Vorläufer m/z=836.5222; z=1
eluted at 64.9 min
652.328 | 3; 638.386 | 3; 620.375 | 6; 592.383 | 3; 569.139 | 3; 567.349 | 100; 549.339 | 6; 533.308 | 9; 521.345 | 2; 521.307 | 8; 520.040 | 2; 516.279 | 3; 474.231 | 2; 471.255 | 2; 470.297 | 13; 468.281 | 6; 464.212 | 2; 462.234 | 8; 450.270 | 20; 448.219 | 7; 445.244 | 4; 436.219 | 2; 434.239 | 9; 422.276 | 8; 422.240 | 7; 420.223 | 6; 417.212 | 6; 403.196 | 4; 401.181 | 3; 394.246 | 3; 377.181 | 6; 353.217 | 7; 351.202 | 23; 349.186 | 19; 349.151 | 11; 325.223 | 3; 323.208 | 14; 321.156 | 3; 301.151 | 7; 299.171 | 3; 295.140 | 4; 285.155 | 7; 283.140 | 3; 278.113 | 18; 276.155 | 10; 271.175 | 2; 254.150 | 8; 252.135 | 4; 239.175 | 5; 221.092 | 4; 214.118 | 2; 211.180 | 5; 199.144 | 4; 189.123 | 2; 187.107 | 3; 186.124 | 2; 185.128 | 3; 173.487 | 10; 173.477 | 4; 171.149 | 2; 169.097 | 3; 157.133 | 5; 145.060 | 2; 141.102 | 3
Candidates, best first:
1. VVAPPGVVV - 0.98
Modified residues: none
Elemental formula: C40H69N9O10
Theoretical neutral mass: 835.5167 Da
Error: -2.2 ppm
Bond coverage: 5 of 8
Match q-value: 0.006
Observed mass: 835.515 Da
Fragment annotation:
652.328 | 3 (unknown); 638.386 | 3 (y7); 620.375 | 6 (b7); 592.383 | 3 (a7); 569.139 | 3 (unknown); 567.349 | 100 (y6); 549.339 | 6 (unknown); 533.308 | 9 (unknown); 521.345 | 2 (unknown); 521.307 | 8 (b6); 520.040 | 2 (unknown); 516.279 | 3 (unknown); 474.231 | 2 (unknown); 471.255 | 2 (unknown); 470.297 | 13 (y5); 468.281 | 6 (unknown); 464.212 | 2 (unknown); 462.234 | 8 (unknown); 450.270 | 20 (internal PPGVV); 448.219 | 7 (unknown); 445.244 | 4 (unknown); 436.219 | 2 (unknown); 434.239 | 9 (unknown); 422.276 | 8 (unknown); 422.240 | 7 (unknown); 420.223 | 6 (unknown); 417.212 | 6 (unknown); 403.196 | 4 (unknown); 401.181 | 3 (unknown); 394.246 | 3 (unknown); 377.181 | 6 (unknown); 353.217 | 7 (internal PGVV); 351.202 | 23 (internal PPGV); 349.186 | 19 (unknown); 349.151 | 11 (unknown); 325.223 | 3 (unknown); 323.208 | 14 (unknown); 321.156 | 3 (unknown); 301.151 | 7 (unknown); 299.171 | 3 (unknown); 295.140 | 4 (unknown); 285.155 | 7 (unknown); 283.140 | 3 (unknown); 278.113 | 18 (unknown); 276.155 | 10 (unknown); 271.175 | 2 (unknown); 254.150 | 8 (internal PGV); 252.135 | 4 (internal PPG); 239.175 | 5 (unknown); 221.092 | 4 (unknown); 214.118 | 2 (unknown); 211.180 | 5 (unknown); 199.144 | 4 (b2); 189.123 | 2 (unknown); 187.107 | 3 (unknown); 186.124 | 2 (unknown); 185.128 | 3 (unknown); 173.487 | 10 (unknown); 173.477 | 4 (unknown); 171.149 | 2 (a2); 169.097 | 3 (unknown); 157.133 | 5 (unknown); 145.060 | 2 (unknown); 141.102 | 3 (unknown)

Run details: This sample is of Homo sapiens origin. Measurement was carried out with no protease digestion. Mass spectrometer used: Orbitrap Fusion.